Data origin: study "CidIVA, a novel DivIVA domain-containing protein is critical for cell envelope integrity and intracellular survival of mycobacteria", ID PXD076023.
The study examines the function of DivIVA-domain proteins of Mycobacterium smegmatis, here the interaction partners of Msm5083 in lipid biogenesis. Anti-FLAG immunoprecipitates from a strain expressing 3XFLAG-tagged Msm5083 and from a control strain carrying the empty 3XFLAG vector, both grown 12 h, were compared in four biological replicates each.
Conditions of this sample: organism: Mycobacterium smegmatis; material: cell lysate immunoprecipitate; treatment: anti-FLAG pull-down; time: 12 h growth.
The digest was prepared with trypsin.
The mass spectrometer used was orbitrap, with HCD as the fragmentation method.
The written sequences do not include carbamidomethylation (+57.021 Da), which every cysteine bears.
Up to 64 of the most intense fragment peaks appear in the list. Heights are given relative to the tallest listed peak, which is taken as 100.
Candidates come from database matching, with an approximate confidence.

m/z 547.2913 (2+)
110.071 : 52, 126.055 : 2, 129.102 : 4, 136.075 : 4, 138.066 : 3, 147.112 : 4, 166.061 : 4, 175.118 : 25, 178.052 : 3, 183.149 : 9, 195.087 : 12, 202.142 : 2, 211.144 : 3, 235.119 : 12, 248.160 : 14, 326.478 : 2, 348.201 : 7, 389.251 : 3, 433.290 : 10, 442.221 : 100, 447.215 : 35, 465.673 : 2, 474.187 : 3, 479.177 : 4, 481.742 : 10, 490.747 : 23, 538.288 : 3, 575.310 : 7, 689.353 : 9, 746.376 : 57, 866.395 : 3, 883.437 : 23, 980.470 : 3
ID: LPHGNGETIR - confident, 99%
Chemical formula: C46H76N16O15 | Precursor mass error: +0.4 ppm | Backbone bonds with an ion: 7 of 9 | Precursor neutral mass: 1092.568 Da | Residues whose order the peaks leave open: G6-E7, T8-I9
Explained peaks:
imm. H 110.071
y1 175.118
a2 183.149
HG internal 195.087
b2 211.144
PH internal 235.119
b3 348.201
y3 389.251
y8^2+ 442.221
y9-18^2+ 481.742
y9^2+ 490.747
precursor-18^2+ 538.288
y5 575.310
y6 689.353
y7 746.376
y8 883.437